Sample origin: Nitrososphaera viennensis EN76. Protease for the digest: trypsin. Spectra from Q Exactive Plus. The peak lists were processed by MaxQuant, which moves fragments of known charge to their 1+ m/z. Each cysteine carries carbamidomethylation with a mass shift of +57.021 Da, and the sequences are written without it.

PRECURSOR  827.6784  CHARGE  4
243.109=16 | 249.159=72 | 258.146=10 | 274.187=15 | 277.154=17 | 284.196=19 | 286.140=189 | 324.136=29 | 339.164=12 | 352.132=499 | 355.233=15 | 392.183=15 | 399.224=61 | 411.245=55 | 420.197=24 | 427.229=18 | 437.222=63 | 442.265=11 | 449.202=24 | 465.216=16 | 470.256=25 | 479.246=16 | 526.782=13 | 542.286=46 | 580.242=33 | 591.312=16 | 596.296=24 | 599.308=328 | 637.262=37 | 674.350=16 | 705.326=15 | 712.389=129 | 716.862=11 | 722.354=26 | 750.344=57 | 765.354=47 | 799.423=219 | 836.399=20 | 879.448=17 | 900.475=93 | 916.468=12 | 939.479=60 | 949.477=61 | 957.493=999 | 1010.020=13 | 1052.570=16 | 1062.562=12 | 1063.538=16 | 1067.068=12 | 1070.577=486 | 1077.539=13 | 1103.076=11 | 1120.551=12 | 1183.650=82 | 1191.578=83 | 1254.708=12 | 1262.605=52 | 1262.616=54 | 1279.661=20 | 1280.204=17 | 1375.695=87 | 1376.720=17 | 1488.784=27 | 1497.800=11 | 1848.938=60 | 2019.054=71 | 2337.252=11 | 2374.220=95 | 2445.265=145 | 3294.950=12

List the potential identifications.
MGYIDGLLAGNAIAVHDVENALLGTSLGMHVR
Certainty: very strong, 99%
Other candidates: none found

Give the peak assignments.
243.109 (AGN internal), 249.159 (YI-CO internal), 258.146 (SLG internal), 274.187 (y2), 277.154 (YI internal), 284.196 (GLL internal), 286.140 (IDG internal), 324.136 (a3), 352.132 (b3), 355.233 (GLLA internal), 392.183 (YID internal), 399.224 (IDGL internal), 411.245 (y3), 437.222 (a4), 449.202 (GYID internal), 465.216 (b4), 479.246 (y9++), 526.782 (y10-H2O++), 542.286 (y4), 580.242 (b5), 599.308 (y5), 637.262 (b6), 712.389 (y6), 722.354 (a7), 750.344 (b7), 799.423 (y7), 900.475 (y8), 916.468 (b9-H2O), 939.479 (y9-H2O), 957.493 (y9), 1010.020 (y19++), 1052.570 (y10-H2O), 1070.577 (y10), 1183.650 (y11), 1254.708 (y12), 1497.800 (y14), 1848.938 (y17), 2019.054 (y19), 2374.220 (y23), 2445.265 (y24)

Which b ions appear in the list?
b3, b4, b5, b6 and b7.

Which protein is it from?
Ornithine cyclodeaminase (NVIE_014030, A0A060HJE4), residues 230 to 261.

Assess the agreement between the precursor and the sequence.
Calculated m/z: 827.6786; error: -0.2 ppm.